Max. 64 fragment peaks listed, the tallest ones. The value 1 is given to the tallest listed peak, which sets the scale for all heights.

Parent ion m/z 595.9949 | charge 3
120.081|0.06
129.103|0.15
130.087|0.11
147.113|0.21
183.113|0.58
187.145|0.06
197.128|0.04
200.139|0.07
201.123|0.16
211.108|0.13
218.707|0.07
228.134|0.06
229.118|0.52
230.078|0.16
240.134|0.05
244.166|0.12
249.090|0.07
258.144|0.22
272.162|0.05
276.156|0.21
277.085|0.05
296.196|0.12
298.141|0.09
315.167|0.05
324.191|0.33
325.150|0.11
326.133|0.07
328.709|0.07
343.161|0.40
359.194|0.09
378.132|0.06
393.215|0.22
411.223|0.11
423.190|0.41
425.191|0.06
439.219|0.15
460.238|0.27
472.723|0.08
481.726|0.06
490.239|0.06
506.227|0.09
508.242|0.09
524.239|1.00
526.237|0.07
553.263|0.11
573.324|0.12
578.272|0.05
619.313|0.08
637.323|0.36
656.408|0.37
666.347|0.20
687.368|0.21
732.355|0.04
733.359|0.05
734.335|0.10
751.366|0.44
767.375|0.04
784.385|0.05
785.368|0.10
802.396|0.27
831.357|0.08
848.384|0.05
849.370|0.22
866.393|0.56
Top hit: [Carbamidomethyl]-TLSADASVNTLPVVVSR
How sure: 25%
Identified fragments:
120.081|0.06 "?"
129.103|0.15 "?"
130.087|0.11 "?"
147.113|0.21 "?"
183.113|0.58 "?"
187.145|0.06 "?"
197.128|0.04 "?"
200.139|0.07 "?"
201.123|0.16 "?"
211.108|0.13 "?"
218.707|0.07 "?"
228.134|0.06 "?"
229.118|0.52 "?"
230.078|0.16 "?"
240.134|0.05 "?"
244.166|0.12 "a2"
249.090|0.07 "?"
258.144|0.22 "?"
272.162|0.05 "b2"
276.156|0.21 "?"
277.085|0.05 "?"
296.196|0.12 "?"
298.141|0.09 "?"
315.167|0.05 "?"
324.191|0.33 "?"
325.150|0.11 "?"
326.133|0.07 "?"
328.709|0.07 "y6++"
343.161|0.40 "?"
359.194|0.09 "b3"
378.132|0.06 "?"
393.215|0.22 "?"
411.223|0.11 "?"
423.190|0.41 "?"
425.191|0.06 "?"
439.219|0.15 "?"
460.238|0.27 "?"
472.723|0.08 "?"
481.726|0.06 "?"
490.239|0.06 "?"
506.227|0.09 "?"
508.242|0.09 "?"
524.239|1.00 "?"
526.237|0.07 "?"
553.263|0.11 "?"
573.324|0.12 "?"
578.272|0.05 "?"
619.313|0.08 "?"
637.323|0.36 "?"
656.408|0.37 "y6"
666.347|0.20 "?"
687.368|0.21 "?"
732.355|0.04 "?"
733.359|0.05 "?"
734.335|0.10 "?"
751.366|0.44 "?"
767.375|0.04 "?"
784.385|0.05 "b8-H2O"
785.368|0.10 "?"
802.396|0.27 "b8"
831.357|0.08 "?"
848.384|0.05 "?"
849.370|0.22 "?"
866.393|0.56 "?"

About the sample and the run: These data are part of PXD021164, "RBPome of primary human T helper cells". The sample under study is from Homo sapiens. The study maps RNA-binding proteins (the RBPome) of primary T helper cells by UV crosslinking followed by oligo-dT RNA interactome capture and orthogonal organic phase separation. This human RNA interactome capture subset compares UV-crosslinked with non-crosslinked CD4+ T cell blasts cultured under TH0 conditions from separate donors, plus one induced regulatory T cell sample. Sample conditions: material: CD4+ T helper cells (TH0 culture); treatment: UV crosslinking; extract: oligo-dT RNA interactome capture eluate, RNase treated. Proteolysis: trypsin. Acquisition details: instrument Q Exactive HF, fragmentation HCD.